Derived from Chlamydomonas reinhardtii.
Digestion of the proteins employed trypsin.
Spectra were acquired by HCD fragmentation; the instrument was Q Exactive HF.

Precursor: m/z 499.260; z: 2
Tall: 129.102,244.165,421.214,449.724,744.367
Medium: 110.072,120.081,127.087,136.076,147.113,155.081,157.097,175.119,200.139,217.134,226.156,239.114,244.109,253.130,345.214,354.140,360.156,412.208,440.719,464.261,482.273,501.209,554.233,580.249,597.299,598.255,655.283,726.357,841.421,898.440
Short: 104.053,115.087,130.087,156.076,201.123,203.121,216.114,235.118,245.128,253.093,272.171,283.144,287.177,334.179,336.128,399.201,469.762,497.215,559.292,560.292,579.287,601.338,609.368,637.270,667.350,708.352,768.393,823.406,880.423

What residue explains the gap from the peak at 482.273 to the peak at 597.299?
The separation is 115.026, consistent with aspartate (D) at residue mass 115.027.

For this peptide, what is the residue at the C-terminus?
Lysine (K)

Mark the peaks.
| m/z | ion |
|---|---|
| 147.113 | y1 +K |
| 244.165 | y2 +P |
| 345.214 | y3 +T |
| 482.273 | y4 +H |
| 597.299 | y5 +D |
| 744.367 | y6 +F |
| 841.421 | y7 +P |
| 421.214 | y7^2 |
| 898.440 | y8 +G |
| 449.724 | y8^2 |
| 157.097 | b2 +VG |
| 130.087 | y1-17 |
| 464.261 | y4-18 |
| 579.287 | y5-18 |
| 726.357 | y6-18 |
| 823.406 | y7-18 |
| 412.208 | y7-18^2 |
| 880.423 | y8-18 |
| 440.719 | y8-18^2 |
| 129.102 | a2 |
| 226.156 | a3 |
| 127.087 | int(GP-28) |
| 155.081 | int(GP) |
| 217.134 | int(PF-28) |
| 239.114 | int(HT) |
| 245.128 | int(PF) |
| 253.093 | int(DH) |
| 336.128 | int(DHT-18) |
| 354.140 | int(DHT) |
| 360.156 | int(PFD) |
| 497.215 | int(PFDH) |
| 501.209 | int(FDHT) |
| 110.072 | immonium H |
| 120.081 | immonium F |

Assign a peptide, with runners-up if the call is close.
VGPFDHTPK
Match probability: 99%
Other candidates: none found

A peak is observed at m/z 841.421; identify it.
The peak at m/z 841.421 is assigned to y7, which represents the last 7 residues (PFDHTPK), charge 1+.

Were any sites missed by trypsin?
No, none.